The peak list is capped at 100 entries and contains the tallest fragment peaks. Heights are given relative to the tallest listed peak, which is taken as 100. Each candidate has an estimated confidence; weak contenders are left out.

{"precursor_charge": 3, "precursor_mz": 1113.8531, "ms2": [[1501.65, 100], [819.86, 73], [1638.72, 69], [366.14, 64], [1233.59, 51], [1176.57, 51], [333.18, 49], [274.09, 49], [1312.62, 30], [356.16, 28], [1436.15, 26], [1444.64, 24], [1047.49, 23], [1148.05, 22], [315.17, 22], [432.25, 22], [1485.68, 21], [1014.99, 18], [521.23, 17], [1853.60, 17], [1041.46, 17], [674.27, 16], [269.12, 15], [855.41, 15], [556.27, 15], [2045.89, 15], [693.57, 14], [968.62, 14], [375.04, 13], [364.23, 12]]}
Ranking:
#1 SLGPNSC(cam)SANGPGLYLIHGPNLYC(cam)YSDVE(cam)K, 35%
Precursor neutral mass: 3338.537 Da
Annotation:
- 333.18: y2
- 432.25: y3
- 1444.64: y11
- 1501.65: y12
- 1638.72: y13
- 819.86: y13^2
- 1148.05: y19^2
- 1176.57: y20^2
- 1233.59: y21^2
- 1436.15: y25^2
- 556.27: b6
- 315.17: y2-H2O
- 269.12: internal-GPN
- 356.16: internal-GPNS
- 364.23: internal-LIH

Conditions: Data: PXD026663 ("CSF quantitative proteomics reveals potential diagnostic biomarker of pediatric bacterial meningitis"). Sample from Homo sapiens. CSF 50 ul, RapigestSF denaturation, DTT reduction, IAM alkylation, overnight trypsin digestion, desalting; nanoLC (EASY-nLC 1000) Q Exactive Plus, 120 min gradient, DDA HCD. The sample: material: cerebrospinal fluid. Digestion enzyme: trypsin. Fragments with a clear isotope pattern were recalculated as singly charged ions.